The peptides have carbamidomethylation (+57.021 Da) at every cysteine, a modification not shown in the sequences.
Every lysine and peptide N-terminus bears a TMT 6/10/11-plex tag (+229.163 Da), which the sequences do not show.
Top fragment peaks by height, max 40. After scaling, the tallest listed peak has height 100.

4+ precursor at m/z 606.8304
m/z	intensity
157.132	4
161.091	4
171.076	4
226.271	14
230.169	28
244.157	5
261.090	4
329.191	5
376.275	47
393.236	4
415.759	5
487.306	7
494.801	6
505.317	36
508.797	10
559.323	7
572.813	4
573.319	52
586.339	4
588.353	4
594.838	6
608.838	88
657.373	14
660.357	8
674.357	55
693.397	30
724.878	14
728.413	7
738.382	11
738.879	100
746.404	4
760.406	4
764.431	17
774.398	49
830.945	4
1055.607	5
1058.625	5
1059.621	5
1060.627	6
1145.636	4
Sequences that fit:
1. EKNWEAMEALASTEK (0.99)
Mods: only the fixed ones; Molecular formula: C98[13C]12H177N22[15N]3O33S; Error: -2.1 ppm; Bond coverage: 11 of 14; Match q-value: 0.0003; From protein: Kinectin (KTN1, Q86UP2); Protein's organism: Homo sapiens; Neutral mass: 2423.292 Da
Identified fragments:
m/z 376.275: y1
m/z 505.317: y2
m/z 693.397: y4
m/z 764.431: y5
m/z 415.759: b3^2
m/z 508.797: b4^2
m/z 1145.636: b5
m/z 573.319: b5^2
m/z 608.838: b6^2
m/z 674.357: b7^2
m/z 738.879: b8^2
m/z 774.398: b9^2
m/z 830.945: b10^2
m/z 487.306: y2-18
m/z 244.157: y2-18^2
m/z 588.353: y3-18
m/z 261.090: ME internal
m/z 230.169: intact tag

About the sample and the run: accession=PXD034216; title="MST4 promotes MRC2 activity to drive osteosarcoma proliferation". Source organism: Homo sapiens. Cell pellets lysed in SDT buffer, FASP trypsin digestion, TMT 6-plex labelling, high-pH reverse-phase fractionation, nanoLC C18 separation, Orbitrap data-dependent top10 HCD acquisition in positive mode. Sample conditions: strain: SaOS-2; material: osteosarcoma cells; tmt mix: MST4 overexpression and empty vector control, three replicates each. Enzyme used for proteolysis: trypsin. Mass spectrometer: Orbitrap Fusion. Fragmentation method: HCD.